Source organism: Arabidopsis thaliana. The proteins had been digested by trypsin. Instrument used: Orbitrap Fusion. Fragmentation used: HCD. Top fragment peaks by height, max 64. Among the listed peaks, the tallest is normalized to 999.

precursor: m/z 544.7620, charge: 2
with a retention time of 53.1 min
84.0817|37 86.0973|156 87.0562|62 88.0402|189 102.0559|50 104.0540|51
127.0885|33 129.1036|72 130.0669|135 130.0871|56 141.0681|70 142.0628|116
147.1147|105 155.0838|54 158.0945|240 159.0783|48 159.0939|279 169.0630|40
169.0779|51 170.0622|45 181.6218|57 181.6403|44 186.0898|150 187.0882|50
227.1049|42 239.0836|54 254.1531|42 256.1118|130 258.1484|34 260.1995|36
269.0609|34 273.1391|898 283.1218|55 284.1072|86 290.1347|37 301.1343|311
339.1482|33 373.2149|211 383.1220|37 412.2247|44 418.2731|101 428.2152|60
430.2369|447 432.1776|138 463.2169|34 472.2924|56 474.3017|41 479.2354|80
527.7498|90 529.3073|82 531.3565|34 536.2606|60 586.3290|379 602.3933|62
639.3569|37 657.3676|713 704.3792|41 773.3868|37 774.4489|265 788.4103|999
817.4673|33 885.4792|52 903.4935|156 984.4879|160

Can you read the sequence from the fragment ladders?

Since the precursor at m/z 544.7620 has charge 2+, its neutral mass is 1087.509 Da.

Reading the y ions from the C-terminus, with water plus a proton (19.018) as the start:
y1 147.1147: +128.0969 = K
y3 373.2149: +226.1002 = a mass that would fit E + P
y4 430.2369: +57.0220 = G
y5 529.3073: +99.0704 = V
y6 586.3290: +57.0217 = G
y7 657.3676: +71.0386 = A
y8 788.4103: +131.0427 = M
Mass difference, last y ion to MH+: 300.11 = a mass that would fit H + Y, or N + W

b series read N-terminus first; origin at a proton (1.007):
b2 301.1343: +300.1270 = a mass that would fit H + Y, or N + W
b3 432.1776: +131.0433 = M

Combined: (300.1270 Da)MAGVG(226.1002 Da)K. These steps give only the mass of each gap.

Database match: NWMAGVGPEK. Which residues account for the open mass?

NW weighs 300.122, for the gap of 300.1270.
PE weighs 226.095, for the gap of 226.1002.
Calculated mass 1087.512 Da; observed 1087.509 Da.

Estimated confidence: secure, 99%
Identified fragments:
y8+ 788.4103
a2+ 273.1391
y7+ 657.3676
y4+ 430.2369
y6+ 586.3290
b2+ 301.1343
imm. W 159.0939
y3+ 373.2149
b3+ 432.1776
y1+ 147.1147
b2-NH3+ 284.1072
y5+ 529.3073
y9-NH3++ 479.2354
y1-H2O+ 129.1036
a1+ 87.0562
prec-NH3++ 536.2606
y1-NH3+ 130.0871
b2-H2O+ 283.1218
internal-GP 155.0838
imm. M 104.0540
imm. E 102.0559
y4-H2O+ 412.2247
internal-PE 227.1049
internal-VGP 254.1531
y7-H2O+ 639.3569
imm. K-NH3 84.0817
y2-H2O+ 258.1484
internal-GP-CO 127.0885